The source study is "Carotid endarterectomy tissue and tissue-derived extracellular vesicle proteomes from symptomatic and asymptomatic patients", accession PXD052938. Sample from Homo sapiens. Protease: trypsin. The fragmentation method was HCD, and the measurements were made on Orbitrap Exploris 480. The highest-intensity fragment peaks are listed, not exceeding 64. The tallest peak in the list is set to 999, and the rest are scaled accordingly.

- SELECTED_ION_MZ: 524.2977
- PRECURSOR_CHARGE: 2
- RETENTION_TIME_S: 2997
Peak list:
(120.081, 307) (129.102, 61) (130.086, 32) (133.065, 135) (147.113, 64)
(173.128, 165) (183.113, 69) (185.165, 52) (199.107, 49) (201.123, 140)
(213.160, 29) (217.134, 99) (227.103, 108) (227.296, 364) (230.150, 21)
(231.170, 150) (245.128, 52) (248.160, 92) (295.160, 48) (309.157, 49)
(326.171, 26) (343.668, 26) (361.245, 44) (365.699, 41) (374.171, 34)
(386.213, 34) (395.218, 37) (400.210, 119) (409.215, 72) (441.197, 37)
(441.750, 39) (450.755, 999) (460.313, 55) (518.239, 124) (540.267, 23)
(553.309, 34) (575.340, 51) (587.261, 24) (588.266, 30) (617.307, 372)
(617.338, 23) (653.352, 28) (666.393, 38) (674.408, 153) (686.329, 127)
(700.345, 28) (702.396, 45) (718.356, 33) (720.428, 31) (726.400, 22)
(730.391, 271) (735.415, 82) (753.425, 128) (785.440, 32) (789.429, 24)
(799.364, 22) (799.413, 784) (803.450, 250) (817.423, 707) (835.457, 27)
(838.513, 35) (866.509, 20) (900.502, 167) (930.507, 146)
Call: M(ox)RDVVLSIV - very high, 98%
Mods: oxidation on M1 | Monoisotopic mass: 1046.5794 Da | Mass error: +1.4 ppm | Matched intensity: 42% | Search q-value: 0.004 | From protein: Collagen alpha-3(VI) chain (COL6A3, P12111) | Protein positions: 2421-2429 | Protein's organism: Homo sapiens | Precursor neutral mass: 1046.581 Da | Order taken from the database: M1-V4
Labelled peaks:
213.160 → y_2-H2O
231.170 → y_2
309.157 → b_5 2+
365.699 → b_6 2+
400.210 → b_7-H2O 2+
409.215 → b_7 2+
518.239 → b_4
553.309 → b_5-CH4SO
617.307 → b_5
666.393 → b_6-CH4SO
702.396 → a_6
730.391 → b_6
753.425 → b_7-CH4SO
789.429 → a_7
799.413 → b_7-H2O
817.423 → b_7
866.509 → b_8-CH4SO
930.507 → b_8